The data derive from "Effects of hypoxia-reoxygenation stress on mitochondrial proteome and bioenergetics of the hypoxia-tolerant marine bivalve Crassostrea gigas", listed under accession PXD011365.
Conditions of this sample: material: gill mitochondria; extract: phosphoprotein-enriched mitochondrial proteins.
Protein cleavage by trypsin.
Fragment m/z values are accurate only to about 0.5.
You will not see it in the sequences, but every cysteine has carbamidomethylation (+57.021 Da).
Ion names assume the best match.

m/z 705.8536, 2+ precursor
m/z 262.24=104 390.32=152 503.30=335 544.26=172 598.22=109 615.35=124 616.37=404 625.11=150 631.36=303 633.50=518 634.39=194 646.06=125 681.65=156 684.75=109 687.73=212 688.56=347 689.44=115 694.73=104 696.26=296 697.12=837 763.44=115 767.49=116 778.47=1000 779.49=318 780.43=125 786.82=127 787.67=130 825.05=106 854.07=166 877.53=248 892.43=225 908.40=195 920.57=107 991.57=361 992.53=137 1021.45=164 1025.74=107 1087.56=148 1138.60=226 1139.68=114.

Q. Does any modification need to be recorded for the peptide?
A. Negative.

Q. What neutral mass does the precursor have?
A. 1409.693 Da, from (m/z − 1.00728) × 2.

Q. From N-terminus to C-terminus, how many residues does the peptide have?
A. Peptide length = 12 residues.

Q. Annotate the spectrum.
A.
y2	262.24
y3	390.32
y4	503.30
b6-H2O	615.35
y5	631.36
prec-H2O(2+)	697.12
b7-NH3	763.44
y6	778.47
y6 M+1	779.49
b7	780.43
y7	877.53
b8	908.40
y8	991.57
y8 M+1	992.53
b9	1021.45
y9	1138.60
y9 M+1	1139.68

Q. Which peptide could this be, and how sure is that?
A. GSQFNVFQLQDK, probability 0.99

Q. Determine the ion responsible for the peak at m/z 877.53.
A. Peak at m/z 877.53, assigned y7: the last 7 residues (VFQLQDK), charge 1+.

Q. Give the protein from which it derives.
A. Transferrin-like domain-containing protein (A0A8W8IMA9), residues 134 to 145; the same sequence is also encoded elsewhere (other genes: 2).

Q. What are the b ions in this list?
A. b7, b8 and b9.

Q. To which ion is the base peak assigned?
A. It is y6 at m/z 778.47: the last 6 residues (FQLQDK), charge 1+.